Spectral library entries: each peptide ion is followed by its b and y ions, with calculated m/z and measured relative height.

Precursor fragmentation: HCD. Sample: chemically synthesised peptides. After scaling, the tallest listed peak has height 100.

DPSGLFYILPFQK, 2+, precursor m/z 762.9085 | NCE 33
147.113 16 y1
213.087 16 b2
275.171 11 y2
300.119 7 b3
357.140 18 b4
422.240 13 y3
470.225 21 b5
519.293 100 y4
617.293 12 b6
632.377 24 y5
745.461 11 y6
780.356 9 b7
893.440 6 b8
908.524 17 y7
1055.592 20 y8
1225.698 6 y10
1312.730 6 y11

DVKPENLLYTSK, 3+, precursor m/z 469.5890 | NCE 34
147.113 26 y1
215.103 11 b2
234.145 65 y2
335.193 58 y3
343.198 5 b3
498.256 100 y4
569.293 10 b5
596.832 7 y10²⁺
611.340 41 y5
683.336 44 b6
724.424 12 y6
796.420 14 b7
1064.562 6 y9

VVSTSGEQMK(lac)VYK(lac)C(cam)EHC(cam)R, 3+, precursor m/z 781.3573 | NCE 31
175.119 100 y1
199.144 50 b2
236.608 1 y3²⁺
286.176 15 b3
387.224 3 b4
472.209 10 y3
481.203 3 y6²⁺
531.277 4 b6
777.847 4 y10²⁺
978.424 2 y14²⁺
1072.464 1 y16²⁺
1218.604 1 b11
1381.667 10 b12

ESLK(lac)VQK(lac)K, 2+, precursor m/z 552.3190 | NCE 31
147.113 64 y1
217.082 24 b2
330.166 12 b3
347.229 64 y2
387.740 25 y5²⁺
444.282 15 y6²⁺
475.287 49 y3
479.266 3 b7²⁺
487.798 2 y7²⁺
530.282 7 b4
574.356 100 y4
774.472 75 y5
887.556 17 y6
974.588 1 y7

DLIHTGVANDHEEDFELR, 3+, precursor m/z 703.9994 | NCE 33
175.119 54 y1
229.118 69 b2
240.134 6 b4²⁺
288.203 8 y2
342.202 32 b3
580.309 12 b5
637.330 100 b6
736.399 43 b7
847.376 11 b15²⁺

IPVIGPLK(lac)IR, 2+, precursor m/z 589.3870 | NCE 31
175.119 11 y1
211.144 39 b2
288.203 4 y2
310.213 50 b3
349.732 6 y5²⁺
378.242 2 y6²⁺
423.297 6 b4
434.784 6 y7²⁺
480.318 2 b5
484.319 3 y8²⁺
488.319 2 y3
532.845 35 y9²⁺
577.371 2 b6
601.403 1 y4
698.456 36 y5
755.477 100 y6
868.561 75 y7
890.571 1 b8
967.630 36 y8
1064.683 14 y9

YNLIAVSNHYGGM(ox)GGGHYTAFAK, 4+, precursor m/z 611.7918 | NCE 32
147.113 39 y1
183.113 10 y3²⁺
218.150 15 y2
278.114 100 b2
365.218 6 y3
391.198 31 b3
419.216 5 y7²⁺
436.255 7 y4
476.238 5 y9²⁺
504.282 6 b4
504.749 4 y10²⁺
537.303 10 y5
561.916 1 y16³⁺
575.319 3 b5
590.927 5 y17³⁺
606.777 2 y12²⁺
623.949 12 y18³⁺
647.628 31 y19³⁺
670.304 3 b19³⁺
685.323 14 y20³⁺
700.366 17 y6
716.819 16 y14²⁺
718.835 2 b13²⁺
723.018 4 y21³⁺
747.346 1 b14²⁺
761.032 1 y22³⁺
761.419 1 b7
785.349 11 y15²⁺
837.425 12 y7
842.370 9 y16²⁺
885.886 15 y17²⁺
894.447 2 y8
935.420 3 y18²⁺
954.428 3 b18²⁺
970.939 40 y19²⁺
1008.490 4 y10
1027.481 6 y20²⁺
1269.568 5 y13
1432.631 2 y14

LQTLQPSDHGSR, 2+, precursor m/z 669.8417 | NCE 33
175.119 17 y1
242.150 36 b2
343.198 28 b3
456.231 34 y4
755.343 100 y7
883.402 24 y8
996.486 13 y9
1097.533 29 y10

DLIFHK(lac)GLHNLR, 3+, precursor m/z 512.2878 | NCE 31
175.119 100 y1
229.118 94 b2
288.203 24 y2
355.209 41 y6²⁺
402.246 17 y3
442.237 7 b7²⁺
489.271 1 b4
523.796 52 y8²⁺
539.305 32 y4
567.309 5 b9²⁺
597.331 63 y9²⁺
624.330 5 b10²⁺
653.873 58 y10²⁺
709.410 50 y6
710.415 16 y11²⁺
883.467 6 b7
909.526 46 y7
1133.610 5 b9

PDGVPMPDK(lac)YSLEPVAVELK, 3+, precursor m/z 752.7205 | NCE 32
147.113 5 y1
213.087 35 b2
260.197 12 y2
270.108 58 b3
369.177 81 b4
378.237 30 y7²⁺
389.239 33 y3
466.230 12 b5
488.308 29 y4
559.345 32 y5
597.270 64 b6
624.348 7 y11²⁺
658.413 18 y6
755.466 100 y7
809.350 14 b8
884.509 38 y8
997.593 24 y9
1009.466 10 b9
1084.625 26 y10
1172.529 3 b10
1247.688 22 y11
1447.804 2 y12
1501.688 1 b13
1768.846 1 b16

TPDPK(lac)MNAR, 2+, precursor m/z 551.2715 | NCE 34
175.119 7 y1
199.108 11 b2
246.156 3 y2
314.135 13 b3
346.181 1 y5²⁺
360.199 6 y3
371.676 1 b6²⁺
394.708 61 y6²⁺
411.187 1 b4
452.221 6 y7²⁺
491.239 18 y4
500.748 17 y8²⁺
611.304 1 b5
691.356 12 y5
742.344 1 b6
788.408 100 y6
903.435 24 y7
927.424 1 b8
1000.488 4 y8

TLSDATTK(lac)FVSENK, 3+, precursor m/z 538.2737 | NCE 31
131.081 4 y2²⁺
147.113 31 y1
215.139 40 b2
261.156 43 y2
288.653 2 y5²⁺
302.171 13 b3
362.187 5 y6²⁺
390.198 10 y3
417.198 8 b4
462.245 3 y7²⁺
477.230 100 y4
488.235 9 b5
563.293 1 y9²⁺
568.795 1 b10²⁺
576.299 62 y5
589.283 10 b6
690.330 7 b7
699.841 2 y12²⁺
723.367 69 y6
756.383 1 y13²⁺
890.447 5 b8
923.483 11 y7
1024.531 8 y8
1125.579 5 y9

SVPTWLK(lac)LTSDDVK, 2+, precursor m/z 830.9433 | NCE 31
147.113 40 y1
187.108 27 b2
246.181 63 y2
284.160 4 b3
361.208 14 y3
476.235 11 y4
489.261 2 y8²⁺
545.803 5 y9²⁺
563.267 35 y5
571.287 3 b5
638.843 12 y10²⁺
664.315 70 y6
684.372 1 b6
689.367 3 y11²⁺
737.893 67 y12²⁺
777.399 83 y7
884.488 1 b7
977.515 100 y8
997.572 1 b8
1090.599 63 y9
1276.678 38 y10
1300.678 1 b11
1377.726 23 y11
1474.779 25 y12
1514.774 1 b13